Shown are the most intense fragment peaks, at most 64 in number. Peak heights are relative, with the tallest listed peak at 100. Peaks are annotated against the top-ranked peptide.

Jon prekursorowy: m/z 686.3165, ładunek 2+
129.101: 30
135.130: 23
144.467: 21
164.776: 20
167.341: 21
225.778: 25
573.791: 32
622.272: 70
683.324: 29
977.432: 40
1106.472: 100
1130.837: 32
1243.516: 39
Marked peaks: y10^2 622.272, y8 977.432, y9 1106.472, y10 1243.516
Best hit: KHESTSSYNYR [good, 90%]
Mods: none; Intensity explained: 52%; Backbone bonds with an ion: 3 of 10; Cleavage: one end was not made by the enzyme; Order taken from the database: S4-R11

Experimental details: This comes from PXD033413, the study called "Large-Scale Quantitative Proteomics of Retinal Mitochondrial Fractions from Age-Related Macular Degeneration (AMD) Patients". Taxon: Homo sapiens. Sample conditions: material: retinal pigment epithelium, organelle-enriched fraction; clinical group: no AMD (Minnesota Grading System stage 1). Enzyme: trypsin. Acquisition instrument: Orbitrap Fusion Lumos.